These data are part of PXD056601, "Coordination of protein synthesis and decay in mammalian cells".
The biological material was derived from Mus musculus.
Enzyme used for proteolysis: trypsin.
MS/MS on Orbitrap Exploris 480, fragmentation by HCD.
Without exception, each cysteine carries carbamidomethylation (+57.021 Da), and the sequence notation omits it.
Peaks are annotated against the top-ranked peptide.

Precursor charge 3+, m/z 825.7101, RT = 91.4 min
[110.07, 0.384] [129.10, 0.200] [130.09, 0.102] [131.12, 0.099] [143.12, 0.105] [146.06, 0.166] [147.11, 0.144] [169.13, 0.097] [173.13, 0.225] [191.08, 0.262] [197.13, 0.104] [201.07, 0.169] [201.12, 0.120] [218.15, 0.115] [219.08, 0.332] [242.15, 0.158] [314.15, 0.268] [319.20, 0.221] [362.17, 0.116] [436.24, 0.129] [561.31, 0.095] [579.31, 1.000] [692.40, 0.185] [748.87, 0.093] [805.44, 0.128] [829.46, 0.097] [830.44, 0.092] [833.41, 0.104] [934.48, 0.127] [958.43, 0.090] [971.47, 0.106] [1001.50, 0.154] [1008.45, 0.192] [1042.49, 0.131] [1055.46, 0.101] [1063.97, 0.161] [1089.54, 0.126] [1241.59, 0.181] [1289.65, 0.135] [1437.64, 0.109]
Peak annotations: y5 = 579.31; imm(H) = 110.07; b2 = 219.08; b3-H2O = 314.15; a2 = 191.08; y3 = 319.20; y1-H2O = 129.10; y17(2+) = 1008.45; y6 = 692.40; b2-H2O = 201.07; y18-NH3(2+) = 1063.97; int(LQ) = 242.15; y1 = 147.11; y11 = 1289.65; y9 = 1089.54; y2-NH3 = 201.12; int(PYT) = 362.17; y2 = 218.15; y1-NH3 = 130.09; y7 = 829.46; y5-H2O = 561.31
Possible sequences:
* MSLQTDEDEHSIEMHLPYTAK | confident
PTMs: none
Theoretical neutral mass: 2474.1094 Da
Precursor mass error: -0.4 ppm
Bond coverage: 10 of 20
From protein: Protein MEMO1 (Memo1, Q91VH6)
Position in protein: 122-142
Precursor neutral mass: 2474.108 Da